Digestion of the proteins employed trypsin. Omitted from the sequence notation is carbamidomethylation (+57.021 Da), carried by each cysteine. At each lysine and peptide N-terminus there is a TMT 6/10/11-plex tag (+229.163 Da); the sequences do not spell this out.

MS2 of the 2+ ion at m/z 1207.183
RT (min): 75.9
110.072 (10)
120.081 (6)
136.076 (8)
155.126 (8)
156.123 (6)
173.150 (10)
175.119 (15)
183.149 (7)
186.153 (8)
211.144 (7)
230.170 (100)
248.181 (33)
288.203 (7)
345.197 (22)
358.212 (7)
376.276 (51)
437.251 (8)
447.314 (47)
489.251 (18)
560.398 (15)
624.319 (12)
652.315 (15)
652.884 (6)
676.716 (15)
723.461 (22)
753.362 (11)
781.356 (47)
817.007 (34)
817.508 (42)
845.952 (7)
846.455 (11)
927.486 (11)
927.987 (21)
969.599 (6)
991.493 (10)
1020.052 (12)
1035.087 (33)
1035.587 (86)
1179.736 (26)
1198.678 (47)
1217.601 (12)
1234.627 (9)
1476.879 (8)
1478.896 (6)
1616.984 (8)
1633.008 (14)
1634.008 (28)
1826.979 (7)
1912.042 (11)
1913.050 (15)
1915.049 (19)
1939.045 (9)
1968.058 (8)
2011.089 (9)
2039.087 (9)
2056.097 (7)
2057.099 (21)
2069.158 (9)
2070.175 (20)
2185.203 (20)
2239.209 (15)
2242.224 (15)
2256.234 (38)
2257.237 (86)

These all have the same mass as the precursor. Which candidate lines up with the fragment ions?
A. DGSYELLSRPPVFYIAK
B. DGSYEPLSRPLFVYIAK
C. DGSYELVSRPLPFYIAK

The peptide is DGSYEPLSRPLFVYIAK (B). Match counts for b and y ions: 15 for A, 18 for B and 14 for C.

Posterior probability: 99%
Peaks accounted for: 376.276 [y1], 447.314 [y2], 560.398 [y3], 723.461 [y4], 969.599 [y6], 1179.736 [y8], 1633.008 [y12], 817.007 [y12++], 2069.158 [y16], 1035.087 [y16++], 345.197 [b1], 489.251 [b3], 652.315 [b4], 781.356 [b5], 991.493 [b7], 1234.627 [b9], 845.952 [b13++], 927.486 [b14++], 1217.601 [b9-NH3], 624.319 [a4], 753.362 [a5], 1198.678 [prec-NH3++], 358.212 [int. PLF], 120.081 [imm. F], 136.076 [imm. Y], 230.170 [cleaved tag], 817.508 [y12++ 13C], 846.455 [b13++ 13C], 927.987 [b14++ 13C], 2070.175 [y16 13C]